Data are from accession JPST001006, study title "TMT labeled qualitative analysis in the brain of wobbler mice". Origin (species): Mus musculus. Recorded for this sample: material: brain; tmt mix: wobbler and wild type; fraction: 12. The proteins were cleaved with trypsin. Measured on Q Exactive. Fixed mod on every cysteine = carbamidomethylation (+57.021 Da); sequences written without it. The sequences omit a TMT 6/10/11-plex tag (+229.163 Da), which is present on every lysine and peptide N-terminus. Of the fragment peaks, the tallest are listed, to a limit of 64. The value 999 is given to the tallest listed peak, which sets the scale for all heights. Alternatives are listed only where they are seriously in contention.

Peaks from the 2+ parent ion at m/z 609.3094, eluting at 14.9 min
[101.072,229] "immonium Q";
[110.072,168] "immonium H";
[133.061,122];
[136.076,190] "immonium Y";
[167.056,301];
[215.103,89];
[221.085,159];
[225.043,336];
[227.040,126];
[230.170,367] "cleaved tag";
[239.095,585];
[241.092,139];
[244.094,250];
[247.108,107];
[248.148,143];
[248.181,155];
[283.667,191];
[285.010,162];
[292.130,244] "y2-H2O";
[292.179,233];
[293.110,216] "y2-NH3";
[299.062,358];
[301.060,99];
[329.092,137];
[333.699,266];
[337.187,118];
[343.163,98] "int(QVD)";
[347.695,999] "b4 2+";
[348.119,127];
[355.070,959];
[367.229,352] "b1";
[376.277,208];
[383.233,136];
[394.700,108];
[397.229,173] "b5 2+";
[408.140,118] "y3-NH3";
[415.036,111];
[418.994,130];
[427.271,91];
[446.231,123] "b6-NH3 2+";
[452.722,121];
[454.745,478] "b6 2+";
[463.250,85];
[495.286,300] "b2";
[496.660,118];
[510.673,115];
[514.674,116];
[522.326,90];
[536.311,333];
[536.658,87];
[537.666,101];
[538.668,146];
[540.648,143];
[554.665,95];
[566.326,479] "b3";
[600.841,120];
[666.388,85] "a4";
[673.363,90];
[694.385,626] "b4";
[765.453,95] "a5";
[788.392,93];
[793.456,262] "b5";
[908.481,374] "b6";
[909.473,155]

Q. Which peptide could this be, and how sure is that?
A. HQAQVDQY
Confidence in the match: 95%

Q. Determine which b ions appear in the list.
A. b1, b2, b3, b4, b5 and b6.

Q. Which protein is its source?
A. Reticulon-1 (Rtn1, Q8K0T0), residues 746 to 753.

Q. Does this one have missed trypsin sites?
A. No site was missed.